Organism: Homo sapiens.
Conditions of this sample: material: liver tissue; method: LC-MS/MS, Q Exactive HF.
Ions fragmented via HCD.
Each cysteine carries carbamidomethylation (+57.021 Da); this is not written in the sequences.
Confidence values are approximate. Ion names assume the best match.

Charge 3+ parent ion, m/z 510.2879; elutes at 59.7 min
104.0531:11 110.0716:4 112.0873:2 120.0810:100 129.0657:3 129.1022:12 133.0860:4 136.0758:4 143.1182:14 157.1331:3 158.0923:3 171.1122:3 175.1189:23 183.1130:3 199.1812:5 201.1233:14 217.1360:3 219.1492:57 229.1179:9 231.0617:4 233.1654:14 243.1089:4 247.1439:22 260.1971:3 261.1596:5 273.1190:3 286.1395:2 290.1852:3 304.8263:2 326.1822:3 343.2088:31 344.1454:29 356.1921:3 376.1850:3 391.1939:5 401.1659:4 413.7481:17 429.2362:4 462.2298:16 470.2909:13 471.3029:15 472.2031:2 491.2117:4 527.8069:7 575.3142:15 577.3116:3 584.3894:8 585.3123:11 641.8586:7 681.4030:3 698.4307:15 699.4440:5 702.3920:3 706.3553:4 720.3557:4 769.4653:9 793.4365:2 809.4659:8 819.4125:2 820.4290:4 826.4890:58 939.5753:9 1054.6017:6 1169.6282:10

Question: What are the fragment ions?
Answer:
- 175.12: y1 +R
- 343.21: y3 +PA
- 471.30: y4 +K
- 584.39: y5 +L
- 698.43: y6 +N
- 769.47: y7 +A
- 826.49: y8 +G
- 413.75: y8^2
- 939.58: y9 +I
- 470.29: y9^2
- 1054.60: y10 +D
- 527.81: y10^2
- 1169.63: y11 +D
- 585.31: y11^2
- 641.86: y12^2 +L
- 247.14: b2 +VF
- 158.09: y1-NH3
- 326.18: y3-NH3
- 681.40: y6-NH3
- 809.47: y8-NH3
- 219.15: a2
- 129.07: GA internal
- 143.12: IG-CO internal
- 171.11: IG internal
- 201.12: LD-CO internal
- 229.12: LD internal
- 231.06: DD internal
- 233.17: FL-CO internal
- 243.11: GAN internal
- 261.16: FL internal
- 286.14: DIG internal
- 344.15: LDD internal
- 356.19: IGAN internal
- 376.19: FLD internal
- 401.17: DDIG internal
- 491.21: FLDD internal
- 112.09: imm R-NH3
- 120.08: imm F

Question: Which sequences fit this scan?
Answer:
  VFLDDIGANLKPAR: 0.99

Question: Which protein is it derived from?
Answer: Bifunctional epoxide hydrolase 2 (EPHX2, P34913), residues 181 to 194.

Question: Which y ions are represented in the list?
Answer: y1, y3, y4, y5, y6, y7, y8, y9, y10, y11 and y12.

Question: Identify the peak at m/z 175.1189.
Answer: The signal at m/z 175.1189 is annotated y1: the last residue (R), charge 1+.

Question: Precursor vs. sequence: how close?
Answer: A theoretical m/z of 510.2876 puts the error at +0.6 ppm.